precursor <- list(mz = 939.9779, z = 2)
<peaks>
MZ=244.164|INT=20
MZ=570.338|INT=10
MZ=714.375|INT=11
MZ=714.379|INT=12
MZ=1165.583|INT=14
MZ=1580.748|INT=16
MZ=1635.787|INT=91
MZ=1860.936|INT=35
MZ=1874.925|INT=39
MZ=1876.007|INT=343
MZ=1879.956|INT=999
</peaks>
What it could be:
  GLKKDGDEFTGGTITDPK: about even
Neutral mass: 1877.941 Da
Labelled peaks:
| m/z | ion |
|---|---|
| 244.164 | y2 |
| 714.375 | y7-NH3 |
| 714.379 | b7 |
| 1165.583 | y11 |
| 1580.748 | y15 |
| 1635.787 | b16 |

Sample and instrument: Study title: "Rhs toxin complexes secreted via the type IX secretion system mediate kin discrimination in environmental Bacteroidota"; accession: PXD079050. Source organism: Chryseobacterium nematophagum. Experimental condition: material: culture supernatant (secreted proteins); genotype: wild type; time: overnight culture; extract: TCA precipitation. Peptides were generated by digestion with trypsin. Spectrometer: timsTOF HT.